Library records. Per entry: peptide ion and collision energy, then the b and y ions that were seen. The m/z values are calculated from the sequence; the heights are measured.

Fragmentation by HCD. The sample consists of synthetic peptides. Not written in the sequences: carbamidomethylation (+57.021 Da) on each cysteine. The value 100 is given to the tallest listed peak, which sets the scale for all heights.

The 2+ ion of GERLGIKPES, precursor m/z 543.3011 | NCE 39
187.071 1 b2
235.092 9 y2
332.145 62 y3
343.172 9 b3
377.732 1 b7++
426.259 15 b8++
456.257 4 b4
460.240 7 y4
490.780 4 b9++
513.278 28 b5
626.362 41 b6
754.457 100 b7

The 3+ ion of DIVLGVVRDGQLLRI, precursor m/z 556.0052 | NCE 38
229.118 43 b2
288.203 2 y2
328.187 13 b3
401.287 2 y3
485.793 1 y8++
514.371 1 y4
535.327 5 y9++
584.862 5 y10++
613.372 100 y11++
642.430 1 y5
669.914 57 y12++
699.451 8 y6
719.449 47 y13++
814.478 4 y7

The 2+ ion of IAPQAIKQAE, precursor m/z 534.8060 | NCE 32
148.060 11 y1
185.128 7 b2
219.098 7 y2
347.156 3 y3
394.219 3 y7++
410.240 13 b4
442.745 100 y8++
475.251 14 y4
478.264 3 y9++
481.277 2 b5
588.335 7 y5
659.372 29 y6
787.431 9 y7
884.484 16 y8

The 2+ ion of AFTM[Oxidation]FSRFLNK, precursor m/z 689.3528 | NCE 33
147.113 100 y1
219.113 30 b2
261.156 28 y2
320.160 13 b3
374.240 9 y3
456.259 8 y7++
580.300 17 y9++
653.834 20 y10++
764.441 17 y6
911.510 28 y7
1159.593 13 y9

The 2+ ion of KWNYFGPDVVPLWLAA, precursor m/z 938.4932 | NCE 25
161.092 5 y2
274.176 11 y3
460.255 9 y4
554.267 4 b9++
592.288 5 b4
603.801 5 b10++
652.327 15 b11++
670.392 38 y6
708.869 7 b12++
739.356 9 b5
769.461 4 y7
796.378 7 b6
801.909 38 b13++
858.451 29 b14++
893.969 10 b15++
1008.457 4 b8
1107.526 17 b9
1137.630 3 y11
1206.594 100 b10
1416.731 35 b12
1602.810 11 b13

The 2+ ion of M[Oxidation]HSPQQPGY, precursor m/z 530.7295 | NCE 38
182.081 15 y1
239.103 19 y2
285.102 55 b2
299.126 13 b5++
336.155 100 y3
363.155 4 b6++
372.134 65 b3
469.186 3 b4
597.245 26 b5
725.304 24 b6
879.378 2 b8

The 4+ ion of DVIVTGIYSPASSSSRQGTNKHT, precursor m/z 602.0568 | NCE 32
120.066 14 y1
129.066 3 y2++
215.103 67 b2
257.124 37 y2
328.187 43 b3
385.219 3 y3
427.255 9 b4
486.575 32 y14+++
515.585 6 y15+++
528.303 5 b5
558.281 6 y10++
585.324 8 b6
601.797 29 y11++
645.313 24 y12++
660.324 3 y19+++
680.832 16 y13++
729.358 100 y14++
772.874 48 y15++
854.406 61 y16++
910.948 3 y17++
939.459 12 y18++
989.982 13 y19++
1202.587 3 y11
1203.626 2 b12
1289.619 2 y12

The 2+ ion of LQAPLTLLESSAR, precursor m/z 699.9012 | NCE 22
242.150 91 b2
246.156 2 y2
313.187 90 b3
333.188 3 y3
410.240 1 b4
420.220 7 y4
523.324 4 b5
543.811 42 y10++
549.263 10 y5
579.330 78 y11++
624.372 4 b6
643.359 9 y12++
662.347 15 y6
737.456 6 b7
775.431 10 y7
850.540 3 b8
876.479 11 y8
979.582 3 b9
989.563 4 y9
1086.615 100 y10
1157.652 66 y11

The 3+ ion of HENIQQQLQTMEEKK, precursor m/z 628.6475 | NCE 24
147.113 15 y1
267.109 23 b2
275.208 23 y2
311.651 23 b5++
375.680 54 b6++
381.152 15 b3
404.250 15 y3
439.709 77 b7++
447.223 15 y7++
494.236 46 b4
496.251 31 b8++
503.766 15 y8++
533.293 15 y4
567.795 15 y9++
610.805 23 b10++
622.294 92 b5
631.824 15 y10++
664.333 15 y5
750.353 38 b6
765.381 69 y6
809.417 54 y13++
873.938 38 y14++
878.411 77 b7
893.440 100 y7
991.496 15 b8
1006.524 62 y8
1134.582 15 y9

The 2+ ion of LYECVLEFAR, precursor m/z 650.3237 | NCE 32
175.119 11 y1
246.156 9 y2
277.155 40 b2
393.224 27 y3
406.197 9 b3
447.729 3 y7++
522.267 36 y4
566.228 3 b4
593.782 1 y9++
635.351 72 y5
665.296 2 b5
734.420 39 y6
894.450 70 y7
1023.493 100 y8
1186.556 17 y9

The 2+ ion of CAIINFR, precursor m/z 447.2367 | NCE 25
175.119 3 y1
232.075 57 b2
322.187 4 y2
331.703 4 y5++
345.159 31 b3
436.230 29 y3
458.243 1 b4
549.314 83 y4
662.398 100 y5
733.436 19 y6

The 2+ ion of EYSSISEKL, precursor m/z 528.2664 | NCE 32
132.102 8 y1
260.197 60 y2
293.113 11 b2
295.181 3 y5++
380.145 2 b3
382.213 1 y7++
389.239 14 y3
476.271 100 y4
589.356 33 y5
676.388 34 y6
763.420 65 y7
926.483 4 y8

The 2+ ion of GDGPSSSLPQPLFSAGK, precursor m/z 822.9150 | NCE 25
204.134 4 y2
275.171 4 y3
362.203 14 y4
414.162 3 b5
501.194 5 b6
509.272 7 y5
588.226 4 b7
701.310 23 b8
708.380 9 y14++
719.409 26 y7
736.891 12 y15++
847.467 2 y8
926.421 8 b10
944.520 100 y9
1057.604 13 y10
1136.558 3 b12
1144.636 15 y11
1231.668 7 y12
1283.627 5 b13
1318.700 2 y13
1441.696 1 b15

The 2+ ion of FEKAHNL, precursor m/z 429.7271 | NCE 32
132.102 15 y1
246.145 31 y2
277.118 42 b2
291.672 8 y5++
307.158 29 b5++
356.193 3 y6++
364.180 37 b6++
383.204 71 y3
454.241 42 y4
476.250 22 b4
582.336 100 y5
613.309 35 b5
711.378 58 y6
727.352 6 b6